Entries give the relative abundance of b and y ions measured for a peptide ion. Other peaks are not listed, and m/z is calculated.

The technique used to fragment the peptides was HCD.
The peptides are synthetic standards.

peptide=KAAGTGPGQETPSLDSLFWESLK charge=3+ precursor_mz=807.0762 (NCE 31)
147.113  30 y1
200.139  10 b2
260.197  8 y2
271.176  12 b3
292.164  6 b7++
320.674  7 b8++
328.198  9 b4
347.229  31 y3
384.704  12 b9++
405.213  5 y6++
429.246  24 b5
449.225  27 b10++
476.271  22 y4
486.267  25 b6
499.749  27 b11++
591.791  7 b13++
640.341  20 b8
648.333  5 b14++
662.351  49 y5
711.369  94 y12++
749.363  5 b16++
761.893  13 y13++
768.400  45 b9
809.419  86 y6
879.439  13 b18++
897.442  47 b10
922.503  34 y7
998.490  95 b11
1009.535  42 y8
1124.562  69 y9
1237.646  26 y10
1324.678  34 y11
1421.731  100 y12
1522.779  7 y13

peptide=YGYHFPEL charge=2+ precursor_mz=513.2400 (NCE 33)
132.102  82 y1
221.092  12 b2
261.145  5 y2
334.645  8 b5++
358.197  34 y3
383.171  5 b6++
447.693  5 b7++
521.214  56 b4
642.325  6 y5
668.283  100 b5
765.336  12 b6
805.388  5 y6
862.409  17 y7
894.378  37 b7

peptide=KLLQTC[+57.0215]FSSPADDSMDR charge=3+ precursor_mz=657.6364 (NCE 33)
175.119  100 y1
242.186  5 b2
290.146  3 y2
355.270  7 b3
421.186  3 y3
453.685  63 y8++
483.329  5 b4
497.201  4 y9++
508.218  30 y4
584.377  4 b5
623.245  23 y5
738.272  38 y6
744.407  11 b6
809.309  37 y7
891.476  8 b7
906.362  53 y8
978.508  3 b8
993.394  8 y9
1065.540  7 b9
1080.426  6 y10

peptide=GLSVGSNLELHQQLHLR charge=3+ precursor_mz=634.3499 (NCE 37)
171.113  60 b2
175.119  42 y1
258.145  27 b3
288.203  22 y2
425.262  26 y3
466.265  37 y7++
522.807  15 y8++
538.346  12 y4
587.328  9 y9++
643.870  15 y10++
666.405  31 y5
700.891  7 y11++
744.408  14 y12++
772.918  52 y13++
794.463  75 y6
822.452  7 y14++
865.968  26 y15++
931.522  100 y7
1044.606  57 y8
1173.649  45 y9
1286.733  5 y10

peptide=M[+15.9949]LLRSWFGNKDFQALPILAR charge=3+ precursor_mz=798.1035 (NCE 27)
175.119  10 y1
246.156  5 y2
261.127  5 b2
285.192  5 y5++
359.240  4 y3
374.211  5 b3
530.312  6 b4
569.377  100 y5
625.329  4 b10++
636.377  16 y11++
682.461  37 y6
682.843  59 b11++
693.399  9 y12++
721.909  8 y13++
753.498  67 y7
756.377  21 b12++
795.444  5 y14++
803.423  19 b6
820.406  19 b13++
855.925  10 b14++
881.557  35 y8
912.467  18 b15++
950.492  22 b7
1007.513  14 b8
1028.625  38 y9
1121.556  18 b9
1143.652  34 y10
1249.651  4 b10
1364.678  5 b11

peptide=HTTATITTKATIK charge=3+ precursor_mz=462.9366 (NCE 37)
147.113  100 y1
239.114  61 b2
260.197  28 y2
340.162  11 b3
361.245  14 y3
411.199  31 b4
432.282  31 y4
512.246  49 b5
560.377  17 y5
625.330  9 b6
661.424  28 y6
762.472  42 y7